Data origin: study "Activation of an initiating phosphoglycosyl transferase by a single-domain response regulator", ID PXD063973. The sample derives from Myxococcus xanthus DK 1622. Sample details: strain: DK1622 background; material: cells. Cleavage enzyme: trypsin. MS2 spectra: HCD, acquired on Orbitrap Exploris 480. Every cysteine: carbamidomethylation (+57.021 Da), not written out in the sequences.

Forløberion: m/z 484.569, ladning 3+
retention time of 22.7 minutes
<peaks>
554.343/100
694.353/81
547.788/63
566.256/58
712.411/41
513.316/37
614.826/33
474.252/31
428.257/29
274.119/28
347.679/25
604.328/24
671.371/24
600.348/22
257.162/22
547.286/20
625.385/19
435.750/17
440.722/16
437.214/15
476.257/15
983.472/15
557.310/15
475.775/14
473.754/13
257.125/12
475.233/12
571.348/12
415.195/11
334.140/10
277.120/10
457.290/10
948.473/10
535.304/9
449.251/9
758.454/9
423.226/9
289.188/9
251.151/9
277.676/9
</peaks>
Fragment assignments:
y(4): 513.316
y(4)(2+): 257.162
y(5): 600.348
b(2): 277.120
b(3): 334.140
Best candidate: FEGFEGGQSPLQR, probability 90%
PTMs: none | Formula: C64H94N18O21 | Monoisotopic mass: 1450.6841 Da | Matched intensity: 11% | Cleavages seen: 4 of 12 | Protein: Large ribosomal subunit protein uL15 (rplO, Q1D756) | Taxon: Myxococcus xanthus | Precursor neutral mass: 1450.685 Da